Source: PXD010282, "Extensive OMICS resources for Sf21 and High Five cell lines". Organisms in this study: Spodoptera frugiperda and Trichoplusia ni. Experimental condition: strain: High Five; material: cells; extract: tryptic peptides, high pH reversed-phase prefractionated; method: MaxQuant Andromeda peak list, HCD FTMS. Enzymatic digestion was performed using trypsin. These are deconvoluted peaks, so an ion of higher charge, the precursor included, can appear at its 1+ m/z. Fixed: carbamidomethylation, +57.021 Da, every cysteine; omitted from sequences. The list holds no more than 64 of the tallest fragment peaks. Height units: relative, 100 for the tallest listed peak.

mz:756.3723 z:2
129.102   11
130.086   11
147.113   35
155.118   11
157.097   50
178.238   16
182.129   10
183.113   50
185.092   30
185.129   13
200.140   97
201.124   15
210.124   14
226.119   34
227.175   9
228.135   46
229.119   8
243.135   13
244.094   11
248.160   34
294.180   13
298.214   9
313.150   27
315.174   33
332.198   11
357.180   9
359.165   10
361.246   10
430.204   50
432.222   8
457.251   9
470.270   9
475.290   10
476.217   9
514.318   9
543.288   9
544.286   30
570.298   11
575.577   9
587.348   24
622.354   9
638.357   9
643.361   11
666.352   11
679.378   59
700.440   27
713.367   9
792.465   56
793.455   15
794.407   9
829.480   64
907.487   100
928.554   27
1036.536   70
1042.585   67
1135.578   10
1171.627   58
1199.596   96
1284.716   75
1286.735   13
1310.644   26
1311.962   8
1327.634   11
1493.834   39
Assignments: [(147.113, "y(1)"), (248.160, "y(2)"), (361.246, "y(3)"), (475.290, "y(4)"), (622.354, "y(5)"), (679.378, "y(6)"), (792.465, "y(7)"), (907.487, "y(8)"), (1036.536, "y(9)"), (1199.596, "y(10)"), (1327.634, "y(11)"), (185.092, "b(2)"), (313.150, "b(3)"), (476.217, "b(4)"), (129.102, "y(1)-H2O"), (130.086, "y(1)-NH3"), (1310.644, "y(11)-NH3"), (157.097, "a(2)"), (432.222, "internal LGFN")]
Proposed peptide: SPQYEN[Deamidated]LGFNLTK - almost certain
Modifications: deamidation on N6 | Elemental formula: C68H102N16O23 | Precursor error: -0.2 ppm | Intensity explained: 39% | Bonds covered: 11 of 12 | Protein match: Cytosolic purine 5'-nucleotidase isoform X1 (LOC113497953, A0A7E5VZ43) | Protein's organism: Trichoplusia ni